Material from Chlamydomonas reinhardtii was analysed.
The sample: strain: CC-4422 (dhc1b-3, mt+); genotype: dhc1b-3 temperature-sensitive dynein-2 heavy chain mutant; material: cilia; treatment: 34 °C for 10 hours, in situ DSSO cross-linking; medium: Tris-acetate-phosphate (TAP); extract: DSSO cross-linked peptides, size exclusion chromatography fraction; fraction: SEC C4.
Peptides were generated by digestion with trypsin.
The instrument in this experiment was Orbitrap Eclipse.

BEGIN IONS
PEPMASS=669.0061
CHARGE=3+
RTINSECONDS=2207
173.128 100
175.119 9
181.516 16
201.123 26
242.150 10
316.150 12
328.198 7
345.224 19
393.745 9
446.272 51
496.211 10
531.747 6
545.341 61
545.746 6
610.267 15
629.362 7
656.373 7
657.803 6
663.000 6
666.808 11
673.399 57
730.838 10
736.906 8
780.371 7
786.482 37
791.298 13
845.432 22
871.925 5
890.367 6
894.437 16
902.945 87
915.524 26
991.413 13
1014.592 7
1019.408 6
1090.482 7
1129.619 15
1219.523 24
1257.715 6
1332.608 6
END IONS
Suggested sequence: SIDGC[Carbamidomethyl]SQKDVELQVTGIR
Certainty: high
Modified residues: carbamidomethylation on C5
Theoretical neutral mass: 2003.9946 Da
Mass error: +0.9 ppm
Share of listed intensity explained: 93%
Bonds covered: 13 of 17
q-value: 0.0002
Taxon: Chlamydomonas reinhardtii
Order taken from the database: S1-I2, G4-C5, S6-Q7, G16-I17
Fragment annotation: a2 at 173.128, y1 at 175.119, b2 at 201.123, internal LQ at 242.150, b3 at 316.150, y3-NH3 at 328.198, y3 at 345.224, y7 2+ at 393.745, y4 at 446.272, b9 2+ at 496.211, y5 at 545.341, b10 2+ at 545.746, b11 2+ at 610.267, y11 2+ at 629.362, y6-NH3 at 656.373, b12-H2O 2+ at 657.803, parent-H2O 3+ at 663.000, b12 2+ at 666.808, y6 at 673.399, b13 2+ at 730.838, y13 2+ at 736.906, b14 2+ at 780.371, y7 at 786.482, y15 2+ at 845.432, y16-NH3 2+ at 894.437, y16 2+ at 902.945, y8 at 915.524, b9 at 991.413, y9 at 1014.592, b10 at 1090.482, y10 at 1129.619, b11 at 1219.523, y11 at 1257.715, b12 at 1332.608